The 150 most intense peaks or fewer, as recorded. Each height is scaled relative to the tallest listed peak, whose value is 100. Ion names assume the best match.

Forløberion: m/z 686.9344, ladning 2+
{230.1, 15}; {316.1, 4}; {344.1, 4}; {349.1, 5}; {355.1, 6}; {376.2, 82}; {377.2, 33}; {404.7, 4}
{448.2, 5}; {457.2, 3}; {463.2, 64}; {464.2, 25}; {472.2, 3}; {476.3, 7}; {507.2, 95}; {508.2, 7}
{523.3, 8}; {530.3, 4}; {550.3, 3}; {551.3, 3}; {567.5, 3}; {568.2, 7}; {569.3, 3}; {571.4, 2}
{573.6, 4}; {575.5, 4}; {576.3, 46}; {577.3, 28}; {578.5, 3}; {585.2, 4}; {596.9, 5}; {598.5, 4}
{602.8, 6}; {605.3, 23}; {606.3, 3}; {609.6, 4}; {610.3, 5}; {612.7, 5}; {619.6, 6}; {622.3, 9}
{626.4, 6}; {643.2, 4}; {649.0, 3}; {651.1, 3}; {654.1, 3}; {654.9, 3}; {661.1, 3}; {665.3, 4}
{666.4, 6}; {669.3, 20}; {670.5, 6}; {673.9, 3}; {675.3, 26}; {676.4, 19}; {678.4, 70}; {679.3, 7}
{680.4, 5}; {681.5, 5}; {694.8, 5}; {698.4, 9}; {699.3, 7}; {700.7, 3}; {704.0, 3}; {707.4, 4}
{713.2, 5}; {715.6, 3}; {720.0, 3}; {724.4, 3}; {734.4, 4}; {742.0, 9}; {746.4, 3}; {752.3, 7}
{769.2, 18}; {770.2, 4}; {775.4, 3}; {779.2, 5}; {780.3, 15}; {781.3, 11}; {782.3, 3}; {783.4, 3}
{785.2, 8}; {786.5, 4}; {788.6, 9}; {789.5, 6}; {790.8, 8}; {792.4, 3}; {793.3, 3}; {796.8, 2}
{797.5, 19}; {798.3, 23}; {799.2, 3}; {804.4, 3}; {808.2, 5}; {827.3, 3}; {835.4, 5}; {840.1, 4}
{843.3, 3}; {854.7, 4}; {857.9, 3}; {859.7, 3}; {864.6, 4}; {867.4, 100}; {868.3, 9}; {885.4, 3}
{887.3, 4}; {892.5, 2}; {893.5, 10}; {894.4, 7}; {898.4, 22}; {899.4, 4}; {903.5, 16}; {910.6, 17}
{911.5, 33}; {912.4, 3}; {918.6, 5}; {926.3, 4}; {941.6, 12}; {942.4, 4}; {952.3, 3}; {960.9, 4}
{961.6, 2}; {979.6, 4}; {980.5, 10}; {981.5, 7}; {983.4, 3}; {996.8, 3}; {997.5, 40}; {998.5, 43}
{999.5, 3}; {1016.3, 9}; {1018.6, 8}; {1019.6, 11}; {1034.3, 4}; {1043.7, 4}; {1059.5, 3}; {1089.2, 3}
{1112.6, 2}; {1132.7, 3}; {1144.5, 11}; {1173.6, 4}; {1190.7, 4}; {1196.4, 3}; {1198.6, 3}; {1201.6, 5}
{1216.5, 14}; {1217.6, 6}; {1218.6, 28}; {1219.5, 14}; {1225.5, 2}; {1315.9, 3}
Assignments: 376.2 = y1 | 463.2 = y2 | 576.3 = y3 | 788.6 = y5 | 1018.6 = y7 | 355.1 = b3 | 585.2 = b5 | 698.4 = b6 | 797.5 = b7 | 910.6 = b8 | 997.5 = b9 | 568.2 = b5-NH3 | 892.5 = b8-H2O | 893.5 = b8-NH3 | 979.6 = b9-H2O | 980.5 = b9-NH3 | 678.4 = precursor-H2O^2 | 464.2 = y2 isotope | 569.3 = b5-NH3 isotope | 789.5 = y5 isotope | 894.4 = b8-NH3 isotope | 981.5 = b9-NH3 isotope
Top candidate: QLITELVISK(tmt)
Assignment confidence: 99%
Lower-ranked matches: none in contention
Formula: C60[13C]4H114N13[15N]O18; Calculated mass: 1371.8540 Da; Share of listed intensity explained: 30%; Source protein: Synapsin-2 (SYN2, Q92777); Position in protein: 404-413; Organism: Homo sapiens; Order not shown by the fragments: Q1-I3, T4-E5

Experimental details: Sample source (organism): Homo sapiens. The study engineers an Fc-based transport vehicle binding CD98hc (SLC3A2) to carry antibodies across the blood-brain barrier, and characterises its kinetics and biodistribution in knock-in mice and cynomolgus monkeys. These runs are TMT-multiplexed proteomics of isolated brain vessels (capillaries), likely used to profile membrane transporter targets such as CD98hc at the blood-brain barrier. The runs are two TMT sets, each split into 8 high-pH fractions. The sample was digested using trypsin. How were the spectra acquired? On Orbitrap Fusion, using CID. MS2 resolution: low (0.5 m/z tolerance).